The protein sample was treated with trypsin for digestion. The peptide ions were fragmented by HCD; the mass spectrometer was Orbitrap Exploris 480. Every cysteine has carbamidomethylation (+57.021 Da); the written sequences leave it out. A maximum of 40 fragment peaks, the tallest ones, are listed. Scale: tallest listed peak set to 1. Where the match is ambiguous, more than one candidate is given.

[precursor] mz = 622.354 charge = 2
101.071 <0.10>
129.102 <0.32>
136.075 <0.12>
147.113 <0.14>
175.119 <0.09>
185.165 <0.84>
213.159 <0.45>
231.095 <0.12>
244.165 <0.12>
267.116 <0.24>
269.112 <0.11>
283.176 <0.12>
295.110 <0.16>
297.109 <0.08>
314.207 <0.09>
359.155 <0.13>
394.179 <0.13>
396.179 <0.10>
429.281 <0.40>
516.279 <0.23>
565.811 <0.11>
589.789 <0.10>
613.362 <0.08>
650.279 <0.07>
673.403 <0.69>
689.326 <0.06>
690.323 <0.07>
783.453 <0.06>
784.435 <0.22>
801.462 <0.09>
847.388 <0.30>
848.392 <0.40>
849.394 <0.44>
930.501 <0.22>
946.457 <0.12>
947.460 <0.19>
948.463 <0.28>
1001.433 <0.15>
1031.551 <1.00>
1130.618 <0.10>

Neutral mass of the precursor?
Neutral mass: 1242.693 Da; formula: (m/z − 1.00728) × 2.

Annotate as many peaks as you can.
147.113 (y1 +K); 429.281 (y4 +PGK); 673.403 (y6 +PF); 801.462 (y7 +Q); 930.501 (y8 +E); 1031.551 (y9 +T); 516.279 (y9^2); 1130.618 (y10 +V); 565.811 (y10^2); 213.159 (b2 +IV); 314.207 (b3 +T); 129.102 (y1-H2O); 784.435 (y7-NH3); 185.165 (a2); 283.176 (int PGK); 359.155 (int TEQ); 101.071 (imm. Q)

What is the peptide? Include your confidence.
IVTEQPFPGKK, probability 99%

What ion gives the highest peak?
m/z 1031.551: y9, the last 9 residues (TEQPFPGKK), charge 1+.